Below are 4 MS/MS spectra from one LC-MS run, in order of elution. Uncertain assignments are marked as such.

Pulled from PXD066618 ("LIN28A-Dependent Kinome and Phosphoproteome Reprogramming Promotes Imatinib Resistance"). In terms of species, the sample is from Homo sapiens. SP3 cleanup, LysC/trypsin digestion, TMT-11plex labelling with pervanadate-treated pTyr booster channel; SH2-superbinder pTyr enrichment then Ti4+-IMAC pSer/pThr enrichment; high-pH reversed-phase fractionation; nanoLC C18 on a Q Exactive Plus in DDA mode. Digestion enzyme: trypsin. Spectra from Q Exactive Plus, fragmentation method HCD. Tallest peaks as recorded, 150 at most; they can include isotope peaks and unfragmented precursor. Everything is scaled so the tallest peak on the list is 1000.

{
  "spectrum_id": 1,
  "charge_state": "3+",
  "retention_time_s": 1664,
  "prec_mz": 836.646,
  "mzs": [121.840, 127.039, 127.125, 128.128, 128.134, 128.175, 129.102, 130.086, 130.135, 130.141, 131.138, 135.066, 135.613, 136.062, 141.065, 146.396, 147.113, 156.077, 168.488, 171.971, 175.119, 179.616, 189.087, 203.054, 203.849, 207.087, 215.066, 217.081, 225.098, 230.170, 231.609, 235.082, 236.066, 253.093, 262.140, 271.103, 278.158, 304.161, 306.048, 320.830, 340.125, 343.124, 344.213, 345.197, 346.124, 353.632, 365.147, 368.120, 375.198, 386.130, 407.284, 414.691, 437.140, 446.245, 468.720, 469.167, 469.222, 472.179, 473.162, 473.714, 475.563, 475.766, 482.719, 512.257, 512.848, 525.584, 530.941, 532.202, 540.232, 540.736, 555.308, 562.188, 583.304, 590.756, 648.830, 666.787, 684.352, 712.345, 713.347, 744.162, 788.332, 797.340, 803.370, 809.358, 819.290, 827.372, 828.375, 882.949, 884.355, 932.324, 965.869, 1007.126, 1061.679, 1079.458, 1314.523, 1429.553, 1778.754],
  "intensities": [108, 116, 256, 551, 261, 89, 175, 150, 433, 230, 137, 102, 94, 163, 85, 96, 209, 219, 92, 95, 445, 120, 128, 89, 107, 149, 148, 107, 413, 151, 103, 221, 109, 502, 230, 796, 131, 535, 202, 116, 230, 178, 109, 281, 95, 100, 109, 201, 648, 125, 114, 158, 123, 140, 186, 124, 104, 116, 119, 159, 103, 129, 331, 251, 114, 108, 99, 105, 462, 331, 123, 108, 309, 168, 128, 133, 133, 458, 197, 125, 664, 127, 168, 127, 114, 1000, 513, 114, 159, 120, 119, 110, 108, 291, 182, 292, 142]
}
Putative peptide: (+229.16)-DTHEDHDTSTENT(+79.97)DESNHD
P(correct): 0.35
Could also be: (+229.16)-DTHEDHDTS(+79.97)TENTDESNHD, probability 0.30; (+229.16)-DTHEDHDTST(+79.97)ENTDESNHD, probability 0.30
The doubt is over which residue is modified.
Peak annotations, taking the likeliest candidate: reporter at 127.125; reporter at 128.128; reporter at 128.134; reporter at 130.135; reporter at 130.141; reporter at 131.138; whole tag at 230.170; y2-H2O+ at 253.093; y2+ at 271.103; b1+ at 345.197; y3-NH3+ at 368.120; b2+ at 446.245; internal-DHDT at 469.167; y4+ at 472.179; b6-H2O++ at 473.714; b6++ at 482.719; b7++ at 540.232; b7++ 13C at 540.736; a3+ at 555.308; b3+ at 583.304; b8++ at 590.756; a4+ at 684.352; b4+ at 712.345; b4+ 13C at 713.347; b12-H2O++ at 797.340; b5-H2O+ at 809.358; b5+ at 827.372; b5+ 13C at 828.375; b7+ at 1079.458

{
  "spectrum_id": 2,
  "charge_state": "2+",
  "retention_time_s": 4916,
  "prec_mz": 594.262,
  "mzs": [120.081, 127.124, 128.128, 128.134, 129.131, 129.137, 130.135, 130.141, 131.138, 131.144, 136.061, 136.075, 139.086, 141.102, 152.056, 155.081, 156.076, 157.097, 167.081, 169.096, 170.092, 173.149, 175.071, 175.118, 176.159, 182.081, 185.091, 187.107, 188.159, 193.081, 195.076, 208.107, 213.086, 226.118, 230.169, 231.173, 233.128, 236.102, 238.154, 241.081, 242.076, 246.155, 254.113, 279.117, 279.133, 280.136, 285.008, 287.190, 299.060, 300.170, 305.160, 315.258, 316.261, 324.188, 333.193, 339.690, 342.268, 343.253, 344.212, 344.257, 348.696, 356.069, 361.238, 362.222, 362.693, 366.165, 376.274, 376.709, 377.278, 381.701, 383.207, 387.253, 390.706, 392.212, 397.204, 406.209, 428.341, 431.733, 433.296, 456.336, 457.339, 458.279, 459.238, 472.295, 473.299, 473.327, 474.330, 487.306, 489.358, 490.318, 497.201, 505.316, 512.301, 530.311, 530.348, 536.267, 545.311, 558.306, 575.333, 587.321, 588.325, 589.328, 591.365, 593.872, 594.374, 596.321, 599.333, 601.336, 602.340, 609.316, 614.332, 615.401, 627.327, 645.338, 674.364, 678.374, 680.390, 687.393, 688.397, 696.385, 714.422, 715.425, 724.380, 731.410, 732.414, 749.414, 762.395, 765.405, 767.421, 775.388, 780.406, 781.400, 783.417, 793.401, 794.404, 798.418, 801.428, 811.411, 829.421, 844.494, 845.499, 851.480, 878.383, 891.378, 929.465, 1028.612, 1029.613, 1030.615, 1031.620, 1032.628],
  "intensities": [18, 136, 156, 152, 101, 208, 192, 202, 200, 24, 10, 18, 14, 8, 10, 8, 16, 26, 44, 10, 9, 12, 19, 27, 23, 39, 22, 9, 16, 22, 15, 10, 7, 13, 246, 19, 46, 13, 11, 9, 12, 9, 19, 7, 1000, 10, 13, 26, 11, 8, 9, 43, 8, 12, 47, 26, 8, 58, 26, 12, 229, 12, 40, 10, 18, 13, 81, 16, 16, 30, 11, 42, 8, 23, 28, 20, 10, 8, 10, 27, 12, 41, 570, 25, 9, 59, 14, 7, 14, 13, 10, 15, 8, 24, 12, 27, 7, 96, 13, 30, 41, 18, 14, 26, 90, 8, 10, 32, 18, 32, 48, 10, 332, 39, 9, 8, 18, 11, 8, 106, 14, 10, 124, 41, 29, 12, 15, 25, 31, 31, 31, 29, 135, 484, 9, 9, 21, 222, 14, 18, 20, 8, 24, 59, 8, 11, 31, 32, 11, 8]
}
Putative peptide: (+229.16)-GGDVS(+79.97)PSPY
P(correct): 0.95
Modified residues: a TMT 6/10/11-plex tag on the N-terminus and phosphorylation on S5 | Theoretical neutral mass: 1186.5110 Da | Termini: one end was not made by the enzyme
Peak annotations: reporter at 127.124; reporter at 128.128; reporter at 128.134; reporter at 129.131; reporter at 129.137; reporter at 130.135; reporter at 130.141; reporter at 131.138; reporter at 131.144; Imm-Y at 136.075; internal-PS-CO at 157.097; internal-PS-H2O at 167.081; y1+ at 182.081; internal-PS at 185.091; whole tag at 230.169; whole tag 13C at 231.173; y2+ at 279.133; y2+ 13C at 280.136; b1+ at 287.190; b2+ at 344.212; y3+ at 366.165; b3+ at 459.238; a4+ at 530.311; b4+ at 558.306; b5-H3PO4+ at 627.327; b6-H3PO4+ at 724.380; b7-H3PO4+ at 811.411; b7-H2O+ at 891.378

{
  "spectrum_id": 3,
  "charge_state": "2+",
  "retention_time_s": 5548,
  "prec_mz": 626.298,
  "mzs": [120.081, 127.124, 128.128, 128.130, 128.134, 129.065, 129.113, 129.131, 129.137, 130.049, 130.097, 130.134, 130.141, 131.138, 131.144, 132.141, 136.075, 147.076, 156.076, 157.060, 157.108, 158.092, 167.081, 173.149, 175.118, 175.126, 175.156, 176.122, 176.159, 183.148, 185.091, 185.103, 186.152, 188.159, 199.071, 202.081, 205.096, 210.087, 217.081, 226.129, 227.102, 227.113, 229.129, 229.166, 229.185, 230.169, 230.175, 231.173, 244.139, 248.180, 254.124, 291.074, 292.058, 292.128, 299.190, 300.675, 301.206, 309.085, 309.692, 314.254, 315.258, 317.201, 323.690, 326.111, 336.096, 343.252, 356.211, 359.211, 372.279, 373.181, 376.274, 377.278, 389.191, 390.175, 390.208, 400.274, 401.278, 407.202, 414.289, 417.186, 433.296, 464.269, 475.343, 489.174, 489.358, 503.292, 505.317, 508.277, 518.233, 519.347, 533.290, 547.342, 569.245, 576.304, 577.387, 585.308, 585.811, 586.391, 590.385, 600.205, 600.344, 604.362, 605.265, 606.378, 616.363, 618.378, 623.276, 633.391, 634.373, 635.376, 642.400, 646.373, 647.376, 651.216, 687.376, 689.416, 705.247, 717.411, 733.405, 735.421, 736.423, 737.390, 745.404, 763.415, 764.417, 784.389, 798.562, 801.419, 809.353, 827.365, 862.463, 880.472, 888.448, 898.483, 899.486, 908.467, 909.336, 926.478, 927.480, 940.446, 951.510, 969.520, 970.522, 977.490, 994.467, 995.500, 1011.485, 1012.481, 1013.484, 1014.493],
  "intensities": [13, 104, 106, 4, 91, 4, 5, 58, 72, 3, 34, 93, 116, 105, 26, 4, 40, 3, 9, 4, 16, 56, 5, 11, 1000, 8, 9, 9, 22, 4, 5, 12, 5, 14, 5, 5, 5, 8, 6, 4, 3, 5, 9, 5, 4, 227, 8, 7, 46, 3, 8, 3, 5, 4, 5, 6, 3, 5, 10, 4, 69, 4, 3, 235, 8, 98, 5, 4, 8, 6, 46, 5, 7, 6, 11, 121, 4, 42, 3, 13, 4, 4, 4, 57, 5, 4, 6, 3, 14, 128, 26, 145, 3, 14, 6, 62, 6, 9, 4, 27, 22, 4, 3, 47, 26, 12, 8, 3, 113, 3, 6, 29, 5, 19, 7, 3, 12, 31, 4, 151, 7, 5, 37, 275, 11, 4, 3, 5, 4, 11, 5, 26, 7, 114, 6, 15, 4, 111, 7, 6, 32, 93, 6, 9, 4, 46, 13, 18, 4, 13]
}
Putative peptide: (+229.16)-LGFSEYC(+47.98)R
P(correct): 0.90
Modified residues: a TMT 6/10/11-plex tag on the N-terminus and trioxidation on C7 | Theoretical neutral mass: 1250.5804 Da
Peak annotations: Imm-F at 120.081; reporter at 127.124; reporter at 128.128; reporter at 128.130; reporter at 128.134; Imm-R at 129.113; reporter at 129.131; reporter at 129.137; reporter at 130.134; reporter at 130.141; reporter at 131.138; reporter at 131.144; reporter 13C at 132.141; Imm-Y at 136.075; y1-H2O+ at 157.108; y1-NH3+ at 158.092; y1+ at 175.118; y1+ 13C at 176.122; internal-SE-H2O at 199.071; internal-GF at 205.096; internal-SE at 217.081; whole tag at 230.169; whole tag 13C at 231.173; internal-GFS at 292.128; y2-NH3+ at 309.085; a1+ at 315.258; y2+ at 326.111; b1+ at 343.252; a2+ at 372.279; b2+ at 400.274; b2+ 13C at 401.278; y3+ at 489.174; a3+ at 519.347; b3+ at 547.342; y4-H2O+ at 600.205; a4+ at 606.378; b4-H2O+ at 616.363; b4+ at 634.373; b4+ 13C at 635.376; y5+ at 705.247; a5+ at 735.421; a5+ 13C at 736.423; b5-H2O+ at 745.404; b5+ at 763.415; b5+ 13C at 764.417; a6+ at 898.483; a6+ 13C at 899.486; b6-H2O+ at 908.467; y7+ at 909.336; b6+ at 926.478; b6+ 13C at 927.480

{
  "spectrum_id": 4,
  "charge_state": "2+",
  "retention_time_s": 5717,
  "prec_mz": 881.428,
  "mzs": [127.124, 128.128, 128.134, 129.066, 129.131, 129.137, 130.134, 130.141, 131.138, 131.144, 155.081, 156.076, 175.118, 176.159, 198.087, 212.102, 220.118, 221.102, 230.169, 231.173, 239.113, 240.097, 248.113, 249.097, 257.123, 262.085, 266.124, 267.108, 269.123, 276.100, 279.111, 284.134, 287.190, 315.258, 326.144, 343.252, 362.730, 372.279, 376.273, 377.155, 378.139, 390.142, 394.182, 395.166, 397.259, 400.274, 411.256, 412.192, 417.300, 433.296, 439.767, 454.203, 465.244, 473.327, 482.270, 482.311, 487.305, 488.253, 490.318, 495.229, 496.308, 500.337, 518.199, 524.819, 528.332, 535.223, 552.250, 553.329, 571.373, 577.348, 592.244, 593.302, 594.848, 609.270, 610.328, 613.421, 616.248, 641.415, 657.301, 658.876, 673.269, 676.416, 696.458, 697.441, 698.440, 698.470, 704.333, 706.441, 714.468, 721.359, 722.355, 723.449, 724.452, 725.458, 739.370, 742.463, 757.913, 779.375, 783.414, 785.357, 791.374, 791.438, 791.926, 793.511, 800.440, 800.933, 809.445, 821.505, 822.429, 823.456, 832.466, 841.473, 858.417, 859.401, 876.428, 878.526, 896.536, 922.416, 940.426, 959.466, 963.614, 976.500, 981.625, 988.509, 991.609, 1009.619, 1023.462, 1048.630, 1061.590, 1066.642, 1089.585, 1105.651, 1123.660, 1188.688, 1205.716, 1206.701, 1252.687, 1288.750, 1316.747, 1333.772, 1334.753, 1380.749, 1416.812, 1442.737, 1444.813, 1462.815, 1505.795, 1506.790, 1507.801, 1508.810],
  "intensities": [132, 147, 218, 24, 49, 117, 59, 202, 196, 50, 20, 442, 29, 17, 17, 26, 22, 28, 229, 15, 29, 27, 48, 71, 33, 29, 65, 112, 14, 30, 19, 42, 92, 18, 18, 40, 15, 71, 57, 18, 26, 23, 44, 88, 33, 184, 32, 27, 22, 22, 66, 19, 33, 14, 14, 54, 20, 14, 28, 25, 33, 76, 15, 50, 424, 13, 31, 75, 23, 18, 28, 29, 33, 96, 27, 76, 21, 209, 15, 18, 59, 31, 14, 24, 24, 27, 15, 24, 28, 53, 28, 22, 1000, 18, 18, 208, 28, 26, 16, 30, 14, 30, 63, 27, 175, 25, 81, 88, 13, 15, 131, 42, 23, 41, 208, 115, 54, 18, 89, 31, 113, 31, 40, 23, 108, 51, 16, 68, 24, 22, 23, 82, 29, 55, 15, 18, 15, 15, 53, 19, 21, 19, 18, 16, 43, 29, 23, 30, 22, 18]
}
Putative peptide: (+229.16)-GLQLT(+79.97)PGIGGM(+15.99)QQH
P(correct): 0.99
Modified residues: a TMT 6/10/11-plex tag on the N-terminus, phosphorylation on T5 and oxidation on M11 | Theoretical neutral mass: 1760.8484 Da | Termini: one end was not made by the enzyme
Peak annotations: reporter at 127.124; reporter at 128.128; reporter at 128.134; reporter at 129.131; reporter at 129.137; reporter at 130.134; reporter at 130.141; reporter at 131.138; reporter at 131.144; internal-PG at 155.081; y1+ at 156.076; whole tag at 230.169; whole tag 13C at 231.173; internal-QQ at 257.123; internal-GGM(+15.99) at 262.085; y2-H2O+ at 266.124; y2-NH3+ at 267.108; internal-M(+15.99)Q at 276.100; y2+ at 284.134; b1+ at 287.190; a2+ at 372.279; internal-GGM(+15.99)Q at 390.142; y3-H2O+ at 394.182; y3-NH3+ at 395.166; b2+ at 400.274; y3+ at 412.192; y4-CH4SO+ at 495.229; a3+ at 500.337; b3+ at 528.332; y5-CH4SO+ at 552.250; y6-CH4SO+ at 609.270; a4+ at 613.421; y5+ at 616.248; b4+ at 641.415; y6+ at 673.269; y7-CH4SO+ at 722.355; b5-H3PO4+ at 724.452; b5-H3PO4+ 13C at 725.458; y8-CH4SO+ at 779.375; b6-H3PO4+ at 821.505; b5+ at 822.429; y9-CH4SO+ at 876.428; b7-H3PO4+ at 878.526; y9+ at 940.426; b7+ at 976.500; b8-H3PO4+ at 991.609; y10-H3PO4+ at 1023.462; b9-H3PO4+ at 1048.630; a8+ at 1061.590; b8+ at 1089.585; b10-H3PO4+ at 1105.651; b11-H3PO4+ at 1252.687; b12-H3PO4+ at 1380.749